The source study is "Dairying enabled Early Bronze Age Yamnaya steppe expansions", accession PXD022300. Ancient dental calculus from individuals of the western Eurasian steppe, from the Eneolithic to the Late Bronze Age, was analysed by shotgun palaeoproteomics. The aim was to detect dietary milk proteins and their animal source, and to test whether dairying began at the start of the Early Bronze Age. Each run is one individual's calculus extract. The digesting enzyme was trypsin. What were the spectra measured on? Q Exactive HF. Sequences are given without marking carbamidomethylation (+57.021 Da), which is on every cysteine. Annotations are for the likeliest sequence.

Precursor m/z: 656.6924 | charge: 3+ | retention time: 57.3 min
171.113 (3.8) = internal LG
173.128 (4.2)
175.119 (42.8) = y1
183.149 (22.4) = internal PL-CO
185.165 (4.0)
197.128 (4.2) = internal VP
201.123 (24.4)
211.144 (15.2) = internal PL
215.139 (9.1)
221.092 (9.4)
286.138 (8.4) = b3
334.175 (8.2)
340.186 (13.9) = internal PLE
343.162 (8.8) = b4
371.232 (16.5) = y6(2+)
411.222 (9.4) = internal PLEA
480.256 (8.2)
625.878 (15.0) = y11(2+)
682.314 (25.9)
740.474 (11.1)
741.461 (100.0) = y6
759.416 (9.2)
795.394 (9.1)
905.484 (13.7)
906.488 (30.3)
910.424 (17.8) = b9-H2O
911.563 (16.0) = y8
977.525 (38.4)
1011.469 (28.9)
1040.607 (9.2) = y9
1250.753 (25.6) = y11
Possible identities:
1. GDLGVEM[+15.9949]PLEAVPLVQ[+0.9840]KR	good, 85%
Modified residues: oxidation on M7 and deamidation on Q16
Molecular formula: C86H146N22O28S
Monoisotopic mass: 1967.0398 Da
Explained intensity: 58%
Stretches of unproven order: G1-L3, V5-M7, P8-L9, A11-V12, P13-K17